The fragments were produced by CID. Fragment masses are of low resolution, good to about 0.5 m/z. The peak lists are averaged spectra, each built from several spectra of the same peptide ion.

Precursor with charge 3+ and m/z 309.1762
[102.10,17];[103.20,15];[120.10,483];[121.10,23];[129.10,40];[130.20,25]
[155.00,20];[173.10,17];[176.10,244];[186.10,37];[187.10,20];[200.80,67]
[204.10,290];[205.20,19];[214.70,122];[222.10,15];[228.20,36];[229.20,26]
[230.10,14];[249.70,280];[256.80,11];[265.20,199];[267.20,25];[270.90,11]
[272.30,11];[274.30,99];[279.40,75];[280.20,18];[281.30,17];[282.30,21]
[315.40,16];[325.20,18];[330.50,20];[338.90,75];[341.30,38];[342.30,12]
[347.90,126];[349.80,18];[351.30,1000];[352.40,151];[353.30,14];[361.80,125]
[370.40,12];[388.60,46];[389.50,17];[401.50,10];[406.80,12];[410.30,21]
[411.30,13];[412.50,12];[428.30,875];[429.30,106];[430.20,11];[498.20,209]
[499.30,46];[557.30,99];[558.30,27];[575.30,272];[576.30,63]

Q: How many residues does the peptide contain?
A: It contains 8 residues.

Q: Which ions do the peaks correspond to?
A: Imm-F at 120.10, y1-H2O at 129.10, y3(2+) at 176.10, y2-H2O at 186.10, y2 at 204.10, b4(2+) at 214.70, b2 at 228.20, y4(2+) at 249.70, y3 at 351.30, y3+i at 352.40, b6(2+) at 361.80, b4-H2O at 410.30, b4 at 428.30, b4+i at 429.30, y4 at 498.20, y4+i at 499.30, b5-H2O at 557.30, b5 at 575.30, b5+i at 576.30

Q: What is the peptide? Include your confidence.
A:
1. KVAEFFGK | 98%